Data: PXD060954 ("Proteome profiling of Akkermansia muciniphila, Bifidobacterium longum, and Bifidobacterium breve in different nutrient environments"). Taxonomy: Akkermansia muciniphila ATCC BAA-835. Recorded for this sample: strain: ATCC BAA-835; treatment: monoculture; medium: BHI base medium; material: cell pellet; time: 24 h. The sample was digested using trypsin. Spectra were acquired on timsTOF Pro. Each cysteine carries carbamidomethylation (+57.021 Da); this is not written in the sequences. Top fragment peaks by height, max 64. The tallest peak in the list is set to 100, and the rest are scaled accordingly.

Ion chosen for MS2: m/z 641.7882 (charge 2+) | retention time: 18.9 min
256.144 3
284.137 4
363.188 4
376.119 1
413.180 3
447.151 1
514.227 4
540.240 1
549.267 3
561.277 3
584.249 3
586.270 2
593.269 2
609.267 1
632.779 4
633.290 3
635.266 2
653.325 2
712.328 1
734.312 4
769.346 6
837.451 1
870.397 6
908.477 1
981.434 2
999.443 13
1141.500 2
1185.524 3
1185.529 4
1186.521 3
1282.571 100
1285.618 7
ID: PWETGYWSEK 0.99
Modifications: none; Chemical formula: C61H79N13O18; Species: Akkermansia muciniphila; Measured neutral mass: 1281.562 Da
Fragment ions: a2 256.144, b2 284.137, y3 363.188, b3 413.180, b4 514.227, y4 549.267, y9-H2O++ 584.249, y9++ 593.269, precursor-H2O++ 632.779, precursor-NH3++ 633.290, y5 712.328, b6 734.312, y6 769.346, y7 870.397, y8-H2O 981.434, y8 999.443, y9 1185.524, y9 isotope 1186.521, precursor 1282.571